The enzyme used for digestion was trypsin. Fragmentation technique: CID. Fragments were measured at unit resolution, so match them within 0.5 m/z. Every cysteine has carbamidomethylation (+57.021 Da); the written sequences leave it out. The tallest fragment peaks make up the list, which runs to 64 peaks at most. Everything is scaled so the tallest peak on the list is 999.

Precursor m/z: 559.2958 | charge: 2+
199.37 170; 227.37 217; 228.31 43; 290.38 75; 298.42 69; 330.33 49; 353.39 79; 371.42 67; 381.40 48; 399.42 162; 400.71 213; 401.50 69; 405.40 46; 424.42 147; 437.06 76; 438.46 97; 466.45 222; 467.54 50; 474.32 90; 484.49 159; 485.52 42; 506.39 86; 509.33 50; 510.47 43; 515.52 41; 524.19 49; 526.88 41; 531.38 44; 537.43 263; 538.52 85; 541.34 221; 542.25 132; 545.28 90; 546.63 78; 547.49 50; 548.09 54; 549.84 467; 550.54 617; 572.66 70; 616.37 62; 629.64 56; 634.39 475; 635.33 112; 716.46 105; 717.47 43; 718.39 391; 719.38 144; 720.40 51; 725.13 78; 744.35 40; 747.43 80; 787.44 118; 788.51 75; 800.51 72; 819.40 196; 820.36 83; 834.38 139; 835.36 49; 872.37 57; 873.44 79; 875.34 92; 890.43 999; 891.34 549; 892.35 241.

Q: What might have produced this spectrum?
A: GLLSIAGTDDR
Estimated confidence: high

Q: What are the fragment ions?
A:
ion	m/z
p-H2O²⁺	550.54
y6	634.39
b6-H2O	537.43
b5-H2O	466.45
b5	484.49
y8	834.38
y6 isotope	635.33
y5-H2O	545.28
y9²⁺	474.32
y4	506.39
b6-H2O isotope	538.52
y7	747.43
b4-H2O	353.39
y2	290.38
a9	800.51
b4	371.42
y6-H2O	616.37
b5-H2O isotope	467.54
y8 isotope	835.36
y3	405.40
b5 isotope	485.52